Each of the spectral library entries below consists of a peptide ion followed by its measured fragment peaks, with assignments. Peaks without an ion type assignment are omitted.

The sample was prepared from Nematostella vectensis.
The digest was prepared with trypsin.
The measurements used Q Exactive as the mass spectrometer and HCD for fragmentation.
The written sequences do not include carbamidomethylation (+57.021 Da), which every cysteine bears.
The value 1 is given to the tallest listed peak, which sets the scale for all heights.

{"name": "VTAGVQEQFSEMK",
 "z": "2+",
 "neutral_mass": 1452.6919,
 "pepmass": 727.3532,
 "peakList": [[101.071, 0.189, "Imm-Q"], [129.102, 0.680, "y1-H2O+"], [130.086, 0.160, "y1-NH3+"], [145.097, 0.181, "internal TA-CO"], [147.113, 0.320, "y1+"], [157.098, 0.149, "internal GV"], [173.093, 0.162, "internal TA"], [173.128, 0.839, "a2+"], [183.113, 1.000, "b2-H2O+"], [200.139, 0.192, "internal VQ-CO"], [201.123, 0.449, "b2+"], [228.135, 0.322, "internal VQ"], [230.114, 0.282, "internal TAG"], [254.150, 0.339, "b3-H2O+"], [258.108, 0.205, "internal QE"], [278.153, 0.285, "y2+"], [301.186, 0.378, "a4+"], [311.171, 0.191, "b4-H2O+"], [329.181, 0.644, "b4+"], [494.226, 0.351, "y4+"], [504.725, 0.204, "y8-H2O++"], [641.296, 0.432, "y5+"], [752.326, 0.164, "y6-NH3+"], [769.347, 0.332, "y6+"], [898.393, 0.625, "y7+"], [1009.429, 0.579, "y8-NH3+"], [1026.453, 0.874, "y8+"], [1125.519, 0.179, "y9+"], [1182.547, 0.535, "y10+"], [1253.591, 0.498, "y11+"]]}
P(correct): 99%

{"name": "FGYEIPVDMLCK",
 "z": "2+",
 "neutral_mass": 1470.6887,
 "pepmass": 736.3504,
 "peakList": [[120.081, 0.262, "Imm-F"], [136.076, 0.785, "Imm-Y"], [147.113, 0.056, "y1+"], [193.097, 0.088, "internal GY-CO"], [205.097, 0.109, "b2+"], [221.092, 0.121, "internal GY"], [265.118, 0.059, "internal YE-CO"], [293.113, 0.269, "internal YE"], [307.143, 0.200, "y2+"], [312.155, 0.115, "internal PVD"], [350.134, 0.157, "internal GYE"], [368.160, 0.218, "b3+"], [420.228, 0.094, "y3+"], [443.195, 0.124, "internal PVDM"], [469.208, 0.101, "a4+"], [497.203, 0.317, "b4+"], [551.268, 0.108, "y4+"], [556.282, 0.098, "internal PVDML"], [666.295, 0.096, "y5+"], [862.415, 1.000, "y7+"], [975.501, 0.135, "y8+"], [1104.542, 0.066, "y9+"]]}
P(correct): 99%

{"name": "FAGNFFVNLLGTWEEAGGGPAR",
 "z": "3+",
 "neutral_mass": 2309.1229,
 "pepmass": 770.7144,
 "peakList": [[159.092, 0.633, "Imm-W"], [175.119, 0.136, "y1+"], [191.118, 0.148, "a2+"], [219.113, 0.138, "b2+"], [288.133, 0.103, "internal TW"], [316.129, 0.104, "internal WE"], [343.210, 0.099, "y3+"], [390.177, 0.053, "b4+"], [400.230, 0.165, "y4+"], [457.251, 0.332, "y5+"], [514.273, 1.000, "y6+"], [520.221, 0.056, "b5-NH3+"], [537.246, 0.053, "b5+"], [585.312, 0.647, "y7+"], [667.282, 0.056, "b6-NH3+"], [714.347, 0.550, "y8+"], [766.365, 0.054, "b7-NH3+"], [825.385, 0.110, "y9-H2O+"], [843.396, 0.649, "y9+"], [880.407, 0.063, "b8-NH3+"], [897.428, 0.130, "b8+"], [993.475, 0.103, "b9-NH3+"], [1010.502, 0.175, "b9+"], [1029.469, 0.259, "y10+"], [1130.519, 0.050, "y11+"], [1169.535, 0.186, "y12-H2O+"], [1187.543, 0.403, "y12+"], [1263.652, 0.095, "b12-H2O+"], [1264.645, 0.110, "b12-NH3+"], [1282.632, 0.144, "y13-H2O+"], [1300.618, 0.051, "y13+"]]}
P(correct): 99%

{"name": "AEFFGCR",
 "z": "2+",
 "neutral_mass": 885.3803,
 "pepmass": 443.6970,
 "peakList": [[84.045, 0.096, "Imm-E-H2O"], [102.055, 0.301, "Imm-E"], [112.087, 0.069, "Imm-R-NH3"], [120.081, 1.000, "Imm-F"], [173.092, 0.748, "a2+"], [175.119, 0.179, "y1+"], [201.087, 0.521, "b2+"], [270.123, 0.042, "y4++"], [343.657, 0.051, "y5++"], [348.157, 0.047, "b3+"], [375.142, 0.042, "y3-NH3+"], [392.171, 0.385, "y3+"], [539.239, 0.345, "y4+"], [686.308, 0.325, "y5+"]]}
P(correct): 95%